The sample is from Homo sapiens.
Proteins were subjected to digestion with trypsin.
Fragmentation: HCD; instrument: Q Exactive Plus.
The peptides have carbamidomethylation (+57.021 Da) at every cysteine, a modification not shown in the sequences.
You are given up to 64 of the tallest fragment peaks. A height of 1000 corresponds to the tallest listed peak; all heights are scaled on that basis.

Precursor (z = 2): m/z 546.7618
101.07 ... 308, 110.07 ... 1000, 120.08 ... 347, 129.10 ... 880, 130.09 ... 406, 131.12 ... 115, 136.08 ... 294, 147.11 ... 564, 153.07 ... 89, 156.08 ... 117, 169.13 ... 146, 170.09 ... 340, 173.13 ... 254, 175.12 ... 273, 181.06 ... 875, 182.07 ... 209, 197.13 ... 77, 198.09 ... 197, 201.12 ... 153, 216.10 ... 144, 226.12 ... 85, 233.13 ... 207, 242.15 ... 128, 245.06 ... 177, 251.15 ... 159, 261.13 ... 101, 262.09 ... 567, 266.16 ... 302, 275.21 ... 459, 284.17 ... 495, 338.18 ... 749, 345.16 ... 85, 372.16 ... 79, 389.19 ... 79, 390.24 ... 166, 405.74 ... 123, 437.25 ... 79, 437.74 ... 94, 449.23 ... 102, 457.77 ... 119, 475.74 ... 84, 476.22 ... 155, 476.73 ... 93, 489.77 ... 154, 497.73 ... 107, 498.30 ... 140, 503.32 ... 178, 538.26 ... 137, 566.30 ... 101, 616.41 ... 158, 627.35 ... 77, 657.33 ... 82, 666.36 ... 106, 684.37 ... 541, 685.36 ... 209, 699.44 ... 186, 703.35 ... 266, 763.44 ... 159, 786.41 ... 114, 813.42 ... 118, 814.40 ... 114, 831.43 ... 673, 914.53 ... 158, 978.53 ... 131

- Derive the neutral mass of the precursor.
  Mass (neutral) 1091.509 Da, computed as (m/z − 1.00728) × 2.

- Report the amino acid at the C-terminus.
  Lysine (K).

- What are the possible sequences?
  NM(+15.99)FGETLHK [confident]

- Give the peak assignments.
  110.07 [imm(H)]; 129.10 [y1-H2O]; 831.43 [y7]; 262.09 [b2]; 147.11 [y1]; 684.37 [y6]; 284.17 [y2]; 130.09 [y1-NH3]; 120.08 [imm(F)]; 266.16 [y2-H2O]; 198.09 [b2-CH4SO]; 245.06 [b2-NH3]; 498.30 [y4]; 813.42 [y7-H2O]; 666.36 [y6-H2O]; 345.16 [b3-CH4SO]; 627.35 [y5]

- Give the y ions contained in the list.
  y1, y2, y4, y5, y6 and y7.

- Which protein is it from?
  Neurofibromin (NF1, P21359), residues 441 to 449.

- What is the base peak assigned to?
  m/z 110.07 is labelled imm(H), which refers to the immonium ion of histidine.

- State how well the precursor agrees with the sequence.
  Error in ppm: +1.9 (calculated m/z 546.7608).